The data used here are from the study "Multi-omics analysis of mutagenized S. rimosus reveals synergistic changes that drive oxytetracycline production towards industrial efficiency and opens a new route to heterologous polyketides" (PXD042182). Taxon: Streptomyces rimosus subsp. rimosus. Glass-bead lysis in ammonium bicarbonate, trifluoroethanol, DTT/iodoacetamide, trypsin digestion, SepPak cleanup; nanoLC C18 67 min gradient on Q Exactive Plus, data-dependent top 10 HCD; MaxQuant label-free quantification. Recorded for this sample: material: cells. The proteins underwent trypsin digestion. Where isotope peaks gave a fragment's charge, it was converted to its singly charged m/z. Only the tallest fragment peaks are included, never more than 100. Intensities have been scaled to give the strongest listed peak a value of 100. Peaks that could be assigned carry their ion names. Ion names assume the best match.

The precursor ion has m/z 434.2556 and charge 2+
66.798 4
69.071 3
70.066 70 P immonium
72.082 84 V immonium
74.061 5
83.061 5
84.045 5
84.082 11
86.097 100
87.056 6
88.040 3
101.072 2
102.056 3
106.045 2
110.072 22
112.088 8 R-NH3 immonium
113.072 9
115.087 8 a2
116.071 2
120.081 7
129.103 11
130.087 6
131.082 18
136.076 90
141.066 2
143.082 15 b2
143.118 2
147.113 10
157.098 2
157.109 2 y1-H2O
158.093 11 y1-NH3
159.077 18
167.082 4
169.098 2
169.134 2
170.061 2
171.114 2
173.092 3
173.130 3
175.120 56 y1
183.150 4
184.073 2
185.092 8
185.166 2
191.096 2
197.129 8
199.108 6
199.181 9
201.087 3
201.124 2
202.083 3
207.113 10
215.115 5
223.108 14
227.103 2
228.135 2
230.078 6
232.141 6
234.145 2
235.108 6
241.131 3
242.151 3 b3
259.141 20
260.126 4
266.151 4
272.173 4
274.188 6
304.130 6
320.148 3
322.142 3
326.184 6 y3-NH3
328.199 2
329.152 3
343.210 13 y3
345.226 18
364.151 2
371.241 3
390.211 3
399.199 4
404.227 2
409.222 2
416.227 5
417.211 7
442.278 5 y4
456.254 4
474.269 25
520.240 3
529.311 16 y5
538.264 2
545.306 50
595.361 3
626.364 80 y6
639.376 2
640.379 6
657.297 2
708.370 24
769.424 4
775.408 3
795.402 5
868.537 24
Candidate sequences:
- AAVPSVPAR (firm, 99%)
PTMs: none
Formula: C38H66N12O11
Monoisotopic mass: 866.4974 Da
Intensity explained: 34%
Bond coverage: 6 of 8
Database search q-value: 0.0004
Source protein: Linear gramicidin synthase subunit B (lgrB1, A0ABY3YSQ8)
Order not shown by the fragments: P7-A8